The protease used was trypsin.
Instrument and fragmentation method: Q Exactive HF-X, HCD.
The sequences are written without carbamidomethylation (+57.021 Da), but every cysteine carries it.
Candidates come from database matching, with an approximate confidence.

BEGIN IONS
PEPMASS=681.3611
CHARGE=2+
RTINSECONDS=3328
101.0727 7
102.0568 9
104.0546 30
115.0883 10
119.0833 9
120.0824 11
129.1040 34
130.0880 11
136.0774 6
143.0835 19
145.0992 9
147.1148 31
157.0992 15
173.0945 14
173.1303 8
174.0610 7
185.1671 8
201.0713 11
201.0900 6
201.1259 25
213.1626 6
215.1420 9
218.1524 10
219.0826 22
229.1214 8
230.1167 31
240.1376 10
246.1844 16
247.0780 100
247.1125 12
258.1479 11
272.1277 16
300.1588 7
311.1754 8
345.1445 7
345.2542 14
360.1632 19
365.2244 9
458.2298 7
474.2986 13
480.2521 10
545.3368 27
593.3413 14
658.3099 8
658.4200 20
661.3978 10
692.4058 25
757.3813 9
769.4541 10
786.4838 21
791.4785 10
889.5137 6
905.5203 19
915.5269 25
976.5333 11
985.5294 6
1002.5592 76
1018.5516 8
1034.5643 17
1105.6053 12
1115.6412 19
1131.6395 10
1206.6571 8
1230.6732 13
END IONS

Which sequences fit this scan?
MDISEQLAEVVK
Conf.: 0.99

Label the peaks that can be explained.
247.0780,b2
1002.5592,y9
129.1040,y1-H2O
147.1148,y1
104.0546,immonium M
545.3368,y5
201.1259,int IS
915.5269,y8
219.0826,a2
786.4838,y7
658.4200,y6
360.1632,b3
1115.6412,y10
246.1844,y2
173.0945,int AE-CO
345.2542,y3
474.2986,y4
1230.6732,y11
130.0880,y1-NH3
769.4541,y7-NH3
102.0568,immonium E
173.1303,int IS-CO
229.1214,int DI
300.1588,int AEV
345.1445,int SEQ
458.2298,int ISEQ
101.0727,immonium Q
985.5294,y9-NH3
201.0900,int AE

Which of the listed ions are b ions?
b2 and b3.

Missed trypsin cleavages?
None were missed.

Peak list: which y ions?
y1, y2, y3, y4, y5, y6, y7, y8, y9, y10 and y11.

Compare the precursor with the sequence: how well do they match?
Theory gives m/z 681.3527; the error is then +12.4 ppm.